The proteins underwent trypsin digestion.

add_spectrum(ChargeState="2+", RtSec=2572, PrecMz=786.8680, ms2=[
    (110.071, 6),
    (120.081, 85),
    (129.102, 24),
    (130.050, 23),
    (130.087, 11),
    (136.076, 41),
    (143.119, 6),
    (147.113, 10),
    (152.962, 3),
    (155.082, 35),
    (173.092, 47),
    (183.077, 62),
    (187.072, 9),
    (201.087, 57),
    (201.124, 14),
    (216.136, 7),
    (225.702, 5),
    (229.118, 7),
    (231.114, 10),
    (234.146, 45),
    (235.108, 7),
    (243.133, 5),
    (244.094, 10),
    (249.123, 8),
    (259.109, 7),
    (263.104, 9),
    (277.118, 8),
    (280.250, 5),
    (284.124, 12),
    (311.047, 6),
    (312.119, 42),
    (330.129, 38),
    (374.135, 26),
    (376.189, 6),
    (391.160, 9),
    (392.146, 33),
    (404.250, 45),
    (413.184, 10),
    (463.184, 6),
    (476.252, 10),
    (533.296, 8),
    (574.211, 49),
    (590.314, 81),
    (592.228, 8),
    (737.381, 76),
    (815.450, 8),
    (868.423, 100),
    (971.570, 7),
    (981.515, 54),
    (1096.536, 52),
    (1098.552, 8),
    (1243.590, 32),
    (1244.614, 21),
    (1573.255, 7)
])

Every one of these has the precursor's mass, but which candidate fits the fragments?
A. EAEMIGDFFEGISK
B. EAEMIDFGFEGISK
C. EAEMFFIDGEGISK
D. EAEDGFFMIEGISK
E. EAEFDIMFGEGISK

E

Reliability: high, 99%
Peak identities: 147.113 = y1 | 234.146 = y2 | 404.250 = y4 | 533.296 = y5 | 590.314 = y6 | 737.381 = y7 | 868.423 = y8 | 981.515 = y9 | 1096.536 = y10 | 1243.590 = y11 | 201.087 = b2 | 330.129 = b3 | 592.228 = b5 | 129.102 = y1-H2O | 130.087 = y1-NH3 | 216.136 = y2-H2O | 183.077 = b2-H2O | 312.119 = b3-H2O | 574.211 = b5-H2O | 173.092 = a2 | 187.072 = int(GE) | 201.124 = int(IS) | 229.118 = int(DI) | 235.108 = int(FD-CO) | 244.094 = int(GEG) | 249.123 = int(EF-CO) | 259.109 = int(EF-H2O) | 263.104 = int(FD) | 277.118 = int(EF) | 374.135 = int(EFD-H2O) | 376.189 = int(FDI) | 391.160 = int(FGEG) | 392.146 = int(EFD) | 463.184 = int(AEFD) | 120.081 = immonium F